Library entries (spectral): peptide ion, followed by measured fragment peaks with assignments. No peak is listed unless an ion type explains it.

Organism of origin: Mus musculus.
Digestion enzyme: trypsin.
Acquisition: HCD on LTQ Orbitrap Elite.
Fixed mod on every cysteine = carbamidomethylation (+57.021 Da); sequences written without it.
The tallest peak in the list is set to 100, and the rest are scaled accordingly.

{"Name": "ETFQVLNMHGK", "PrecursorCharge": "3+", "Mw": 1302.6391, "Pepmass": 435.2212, "mz_values": [120.081, 129.102, 130.086, 147.113, 204.134, 213.087, 341.193, 350.185, 399.718, 455.238, 472.234, 586.278, 699.360], "intensity_values": [100, 55, 13, 18, 15, 11, 17, 18, 11, 38, 13, 37, 31], "ion": ["immonium F", "y(1)-H2O", "y(1)-NH3", "y(1)", "y(2)", "b(2)-H2O", "y(3)", "y(6)^2", "y(7)^2", "y(8)-NH3^2", "y(4)", "y(5)", "y(6)"]}
Probability: 0.99